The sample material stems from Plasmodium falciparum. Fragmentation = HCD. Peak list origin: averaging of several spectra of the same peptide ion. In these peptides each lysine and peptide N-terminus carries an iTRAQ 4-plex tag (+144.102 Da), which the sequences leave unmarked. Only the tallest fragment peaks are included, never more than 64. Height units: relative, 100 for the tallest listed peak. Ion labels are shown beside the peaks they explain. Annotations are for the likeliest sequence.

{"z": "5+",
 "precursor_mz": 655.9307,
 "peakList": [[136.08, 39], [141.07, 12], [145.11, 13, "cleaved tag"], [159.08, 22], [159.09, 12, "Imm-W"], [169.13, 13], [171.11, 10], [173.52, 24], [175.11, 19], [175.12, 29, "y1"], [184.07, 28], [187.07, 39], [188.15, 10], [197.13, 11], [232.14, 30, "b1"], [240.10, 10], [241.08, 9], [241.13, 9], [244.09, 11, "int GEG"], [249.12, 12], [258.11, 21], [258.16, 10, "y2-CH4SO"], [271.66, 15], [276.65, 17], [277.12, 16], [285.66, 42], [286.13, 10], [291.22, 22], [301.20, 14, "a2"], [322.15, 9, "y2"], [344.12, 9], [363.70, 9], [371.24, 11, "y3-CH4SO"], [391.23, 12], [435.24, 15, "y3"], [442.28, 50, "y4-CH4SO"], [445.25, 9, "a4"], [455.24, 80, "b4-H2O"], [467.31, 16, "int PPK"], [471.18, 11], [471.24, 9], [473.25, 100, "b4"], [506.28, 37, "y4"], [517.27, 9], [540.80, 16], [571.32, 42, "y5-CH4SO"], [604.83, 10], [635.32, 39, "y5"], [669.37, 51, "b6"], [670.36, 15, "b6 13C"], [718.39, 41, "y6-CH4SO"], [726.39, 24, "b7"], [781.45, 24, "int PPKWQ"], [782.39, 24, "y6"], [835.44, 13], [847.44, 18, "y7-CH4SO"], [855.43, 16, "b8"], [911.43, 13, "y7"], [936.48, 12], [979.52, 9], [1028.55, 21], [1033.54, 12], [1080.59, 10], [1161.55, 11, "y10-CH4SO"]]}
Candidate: SPGSPVGEGTGSPPKWQIGEQEFEALM[Oxidation]R
Certainty: good
PTMs: oxidation on M27
Calculated mass: 3274.6172 Da
Share of listed intensity explained: 57%